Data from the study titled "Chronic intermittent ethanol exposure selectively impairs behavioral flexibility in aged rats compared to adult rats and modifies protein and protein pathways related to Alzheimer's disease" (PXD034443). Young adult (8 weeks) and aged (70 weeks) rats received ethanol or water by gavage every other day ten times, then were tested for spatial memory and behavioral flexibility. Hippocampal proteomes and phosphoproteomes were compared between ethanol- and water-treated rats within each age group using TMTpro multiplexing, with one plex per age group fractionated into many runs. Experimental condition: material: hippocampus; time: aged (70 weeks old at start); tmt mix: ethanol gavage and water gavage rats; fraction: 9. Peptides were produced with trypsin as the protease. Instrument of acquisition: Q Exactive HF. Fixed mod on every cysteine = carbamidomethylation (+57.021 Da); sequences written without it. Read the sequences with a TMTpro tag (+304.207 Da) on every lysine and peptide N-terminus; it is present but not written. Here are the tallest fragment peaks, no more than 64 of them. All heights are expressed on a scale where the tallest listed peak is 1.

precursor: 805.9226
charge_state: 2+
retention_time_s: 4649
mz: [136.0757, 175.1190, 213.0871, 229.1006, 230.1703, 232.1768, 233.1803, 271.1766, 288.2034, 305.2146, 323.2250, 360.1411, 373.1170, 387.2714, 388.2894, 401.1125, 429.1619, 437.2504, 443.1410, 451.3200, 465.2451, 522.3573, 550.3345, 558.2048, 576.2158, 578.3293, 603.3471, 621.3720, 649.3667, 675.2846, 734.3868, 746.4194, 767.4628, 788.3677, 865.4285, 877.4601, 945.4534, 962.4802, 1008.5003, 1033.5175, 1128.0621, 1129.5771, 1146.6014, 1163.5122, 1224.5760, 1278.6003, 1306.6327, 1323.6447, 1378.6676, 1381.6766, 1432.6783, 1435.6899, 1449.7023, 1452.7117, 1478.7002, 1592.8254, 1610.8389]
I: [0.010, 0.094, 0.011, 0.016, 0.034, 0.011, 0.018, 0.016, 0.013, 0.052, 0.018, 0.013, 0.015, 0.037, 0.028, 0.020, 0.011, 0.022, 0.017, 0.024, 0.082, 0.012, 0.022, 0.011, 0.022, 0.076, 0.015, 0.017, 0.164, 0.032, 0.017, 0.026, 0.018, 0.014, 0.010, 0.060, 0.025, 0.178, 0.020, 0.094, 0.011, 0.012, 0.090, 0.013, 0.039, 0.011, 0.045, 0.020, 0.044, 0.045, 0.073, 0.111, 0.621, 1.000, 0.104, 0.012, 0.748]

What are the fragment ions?
y(1) (175.1190) | y(2)-NH3 (271.1766) | y(2) (288.2034) | cleaved tag (305.2146) | int PMM (360.1411) | y(3) (387.2714) | a(1) (437.2504) | b(1) (465.2451) | a(2) (550.3345) | int PMMSE (576.2158) | b(2) (578.3293) | y(5) (603.3471) | a(3) (621.3720) | b(3) (649.3667) | int PMMSEV (675.2846) | y(6) (734.3868) | b(4) (746.4194) | y(7) (865.4285) | b(5) (877.4601) | y(8)-NH3 (945.4534) | y(8) (962.4802) | b(6) (1008.5003) | y(9) (1033.5175) | y(10)-NH3 (1129.5771) | y(10) (1146.6014) | b(8) (1224.5760) | b(9) (1323.6447) | p (1610.8389)

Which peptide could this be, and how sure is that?
CLAPMMSEVIR
Posterior probability: 99%

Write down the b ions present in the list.
b1, b2, b3, b4, b5, b6, b8 and b9.

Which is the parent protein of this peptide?
Trifunctional enzyme subunit alpha, mitochondrial (Hadha, Q64428), residues 550 to 560.